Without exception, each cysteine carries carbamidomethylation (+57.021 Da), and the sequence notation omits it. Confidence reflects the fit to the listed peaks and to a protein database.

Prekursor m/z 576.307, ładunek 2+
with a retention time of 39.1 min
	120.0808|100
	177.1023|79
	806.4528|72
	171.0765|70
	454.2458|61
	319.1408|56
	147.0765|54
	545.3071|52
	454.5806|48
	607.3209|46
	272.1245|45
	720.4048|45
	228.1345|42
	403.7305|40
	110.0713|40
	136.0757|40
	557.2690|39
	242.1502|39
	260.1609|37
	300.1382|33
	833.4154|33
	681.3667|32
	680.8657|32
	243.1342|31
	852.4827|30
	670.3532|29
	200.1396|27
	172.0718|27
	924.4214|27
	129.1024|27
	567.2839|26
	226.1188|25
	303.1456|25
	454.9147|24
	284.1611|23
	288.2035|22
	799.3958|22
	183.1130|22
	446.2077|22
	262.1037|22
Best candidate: HIEVQILGDQ
Match probability: 70%
Alternatives: something else (30%)
Measured neutral mass: 1150.599 Da
Identified fragments: y1 (147.0765), y2 (262.1037), b5 (607.3209), b6 (720.4048), immonium H (110.0713)

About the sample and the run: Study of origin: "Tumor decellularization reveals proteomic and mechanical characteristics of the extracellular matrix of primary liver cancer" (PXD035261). The sample originates from Homo sapiens. Protein digestion was performed with trypsin. Instrument: Orbitrap Fusion Lumos; fragmentation: HCD.